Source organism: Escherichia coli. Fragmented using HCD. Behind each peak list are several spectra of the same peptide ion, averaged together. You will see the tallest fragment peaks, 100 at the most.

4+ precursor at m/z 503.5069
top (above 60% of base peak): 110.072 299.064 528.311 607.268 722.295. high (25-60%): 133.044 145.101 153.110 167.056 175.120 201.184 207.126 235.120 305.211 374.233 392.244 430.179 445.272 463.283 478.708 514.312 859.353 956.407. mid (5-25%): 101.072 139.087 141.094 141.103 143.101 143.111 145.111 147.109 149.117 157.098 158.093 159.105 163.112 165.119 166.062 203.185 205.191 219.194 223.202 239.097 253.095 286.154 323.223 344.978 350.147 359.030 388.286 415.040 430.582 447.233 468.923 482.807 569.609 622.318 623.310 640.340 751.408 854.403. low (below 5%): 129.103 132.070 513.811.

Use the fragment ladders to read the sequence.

Precursor (4+) at m/z 503.5069: neutral mass 2009.998 Da.

In the y series, reading runs from the C-terminus and begins at water plus a proton (19.018):
y1 175.120: +156.102 = R
y(n) 447.233: +272.113 = a gap, not read here
y(n) 607.268: +160.035 = a gap that could be C + G
y(n) 722.295: +115.027 = D
y(n) 859.353: +137.058 = H
y(n) 956.407: +97.054 = P
Mass difference, last y ion to MH+: 1054.60 = a gap, not read here

The b ladder begins at 1.007 (a proton) and is read from the N-terminus:
b1 392.244: +391.237 = S with the terminal +304.21
b2 463.283: +71.039 = A
b(n) 623.310: +160.027 = a gap that could be C + G

From b 623.310, y 956.407 and the neutral mass: 432.30 = K(+304.21)

Result: [iTRAQ8plex]-SA[160.027]K[iTRAQ8plex]PHD[160.035][272.113]R, incomplete where a mass is shown.

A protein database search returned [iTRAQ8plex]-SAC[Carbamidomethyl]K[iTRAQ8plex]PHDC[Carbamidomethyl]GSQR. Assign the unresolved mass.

160.027 Da is C[Carbamidomethyl], whose residues add up to 160.031.
160.035 Da is C[Carbamidomethyl], whose residues add up to 160.031.
272.113 Da is GSQ, whose residues add up to 272.112.
Total: 2009.998 Da calculated, 2009.998 Da from the precursor.

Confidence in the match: high
Fragment annotation:
imm. H	110.072
b(4)(2+)	528.311
y(6)	722.295
y(5)	607.268
imm. C(cam)	133.044
b(2)	463.283
int. PH	235.120
intact tag	305.211
int. PH-CO	207.126
y(8)	956.407
y(1)	175.120
b(1)	392.244
y(7)(2+)	430.179
y(7)	859.353
b(2)-H2O	445.272
y(8)(2+)	478.708
int. HD	253.095
y(4)	447.233
b(3)	623.310
y(1)-NH3	158.093
int. PHD	350.147
b(7)(3+)	468.923
b(6)(3+)	430.582
y(2)-NH3	286.154
imm. Q	101.072